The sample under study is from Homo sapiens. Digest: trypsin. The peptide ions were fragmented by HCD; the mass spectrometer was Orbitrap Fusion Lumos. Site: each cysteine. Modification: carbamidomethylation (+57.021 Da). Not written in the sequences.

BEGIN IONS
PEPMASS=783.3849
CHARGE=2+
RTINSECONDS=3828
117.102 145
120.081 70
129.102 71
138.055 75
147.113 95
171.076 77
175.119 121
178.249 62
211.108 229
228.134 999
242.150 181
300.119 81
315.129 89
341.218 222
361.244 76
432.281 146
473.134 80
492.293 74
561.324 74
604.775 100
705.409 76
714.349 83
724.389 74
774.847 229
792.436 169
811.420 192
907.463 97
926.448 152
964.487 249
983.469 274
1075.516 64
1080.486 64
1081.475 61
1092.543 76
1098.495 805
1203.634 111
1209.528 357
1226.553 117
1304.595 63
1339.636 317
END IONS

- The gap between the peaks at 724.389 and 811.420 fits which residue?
  Between the peaks lies a gap of 87.031, matching serine (S), for which the residue mass is 87.032.

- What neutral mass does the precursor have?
  1564.755 Da, the result of (m/z minus 1.00728) times 2.

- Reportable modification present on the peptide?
  No, none.

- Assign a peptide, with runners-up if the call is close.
  - VQLQNGDSYEATIK (confidence 90%)

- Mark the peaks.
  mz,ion
129.10,y1-H2O
147.11,y1
211.11,b2-NH3
228.13,b2
242.15,internal-QL
341.22,b3
361.24,y3
432.28,y4
561.32,y5
604.78,y11-NH3 2+
724.39,y6
811.42,y7
926.45,y8
983.47,y9
1080.49,y10-NH3

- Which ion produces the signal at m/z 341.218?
  m/z: 341.218 | Ion: b3 | Description: the first 3 residues (VQL), charge 1+

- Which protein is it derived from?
  Serine protease HTRA3 (HTRA3, P83110), residues 207 to 220.

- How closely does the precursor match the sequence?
  Calc. m/z 783.3939, error -11.5 ppm.

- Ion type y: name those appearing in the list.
  y1, y3, y4, y5, y6, y7, y8 and y9.